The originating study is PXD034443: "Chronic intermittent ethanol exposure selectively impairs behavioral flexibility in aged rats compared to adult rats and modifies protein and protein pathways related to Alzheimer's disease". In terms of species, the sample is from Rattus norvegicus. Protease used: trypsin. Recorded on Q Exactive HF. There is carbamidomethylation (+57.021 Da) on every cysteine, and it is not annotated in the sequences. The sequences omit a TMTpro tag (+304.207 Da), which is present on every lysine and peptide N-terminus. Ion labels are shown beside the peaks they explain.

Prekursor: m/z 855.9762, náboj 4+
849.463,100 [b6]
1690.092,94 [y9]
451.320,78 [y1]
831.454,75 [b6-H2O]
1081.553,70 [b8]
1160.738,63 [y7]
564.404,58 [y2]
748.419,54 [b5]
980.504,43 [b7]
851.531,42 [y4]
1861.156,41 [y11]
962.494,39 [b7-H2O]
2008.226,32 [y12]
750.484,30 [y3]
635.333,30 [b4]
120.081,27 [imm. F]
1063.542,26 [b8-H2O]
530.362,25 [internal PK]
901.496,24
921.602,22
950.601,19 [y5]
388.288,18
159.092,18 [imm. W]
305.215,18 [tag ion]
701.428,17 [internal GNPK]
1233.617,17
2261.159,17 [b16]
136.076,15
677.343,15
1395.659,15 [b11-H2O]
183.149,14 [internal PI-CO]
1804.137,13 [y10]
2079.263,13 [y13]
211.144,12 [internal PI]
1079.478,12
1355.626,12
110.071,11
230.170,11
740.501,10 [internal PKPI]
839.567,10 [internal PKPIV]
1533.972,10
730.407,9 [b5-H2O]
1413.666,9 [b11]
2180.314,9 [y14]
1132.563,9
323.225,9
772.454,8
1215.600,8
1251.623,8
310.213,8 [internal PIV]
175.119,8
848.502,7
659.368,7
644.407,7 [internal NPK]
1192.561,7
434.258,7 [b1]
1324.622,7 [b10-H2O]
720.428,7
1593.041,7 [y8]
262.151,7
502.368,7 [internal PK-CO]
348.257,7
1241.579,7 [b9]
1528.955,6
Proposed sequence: EGGSITMTCTAFGNPKPIVTWLK
How sure: confident
Modified residues: only the fixed ones | Calculated mass: 3419.8767 Da | Precursor mass error: -0.3 ppm | Cleavages seen: 19 of 22 | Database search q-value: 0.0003 | Source protein: Protein turtle homolog B (Igsf9b, D3ZB51) | Observed mass: 3419.876 Da | Order taken from the database: G2-S4, P17-I18
Apparently also in the isolation window: APEGIEPLVYLCQTDTEAVR/3 at m/z 855.78, with y1 175.12, b4 659.37, b5 772.45, b6 901.50, y9 1079.48, y10 1192.56, y11 1355.63